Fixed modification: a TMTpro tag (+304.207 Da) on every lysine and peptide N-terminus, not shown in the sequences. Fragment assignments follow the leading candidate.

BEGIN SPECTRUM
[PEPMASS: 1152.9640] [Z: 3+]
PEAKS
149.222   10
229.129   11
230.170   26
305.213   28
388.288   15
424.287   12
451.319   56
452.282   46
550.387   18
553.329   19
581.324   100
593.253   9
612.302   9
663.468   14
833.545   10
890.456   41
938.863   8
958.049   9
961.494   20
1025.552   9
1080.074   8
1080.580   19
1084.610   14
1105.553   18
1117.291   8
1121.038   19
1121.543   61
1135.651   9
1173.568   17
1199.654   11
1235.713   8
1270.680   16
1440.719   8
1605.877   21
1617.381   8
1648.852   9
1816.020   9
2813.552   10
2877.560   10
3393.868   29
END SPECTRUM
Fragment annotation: 451.32 [y(1) +K] | 550.39 [y(2) +V] | 663.47 [y(3) +L] | 1199.65 [y(8)] | 452.28 [b(1) +F] | 581.32 [b(2) +E] | 890.46 [b(5) +PPD] | 961.49 [b(6) +A] | 1173.57 [b(8) +PD] | 1605.88 [b(9) +K] | 1816.02 [b(11) +PI] | 958.05 [b(12)²⁺ +V] | 1080.07 [b(14)²⁺ +ED] | 833.55 [y(5)-CH4SO] | 424.29 [a(1)] | 553.33 [a(2)] | 593.25 [int. PPDAPD] | 305.21 [cleaved tag] | 1080.58 [b(14)²⁺ M+1]
ID: FEPPDAPDKPIVEDVTSNSM(ox)LVK
Chance of being right: 0.99
Calculated monoisotopic mass: 3455.8680 Da | Precursor error: +0.6 ppm | Intensity explained: 60% | Source protein: Titin (Ttn, A2ASS6) | Position in protein: 16689-16711 | Protein's organism: Mus musculus | Order taken from the database: P3-D5, P7-D8, P10-I11, E13-D14, T16-M20

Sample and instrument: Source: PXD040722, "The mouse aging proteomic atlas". The sample was sourced from Mus musculus. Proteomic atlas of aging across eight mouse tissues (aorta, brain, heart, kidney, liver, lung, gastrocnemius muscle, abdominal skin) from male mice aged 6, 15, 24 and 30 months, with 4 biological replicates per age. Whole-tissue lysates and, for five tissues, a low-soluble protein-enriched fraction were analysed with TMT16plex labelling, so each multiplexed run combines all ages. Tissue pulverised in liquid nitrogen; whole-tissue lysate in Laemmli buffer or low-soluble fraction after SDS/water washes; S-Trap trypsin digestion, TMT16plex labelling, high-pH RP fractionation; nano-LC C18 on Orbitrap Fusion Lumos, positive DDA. Digestion: trypsin. Measured on Orbitrap Fusion Lumos.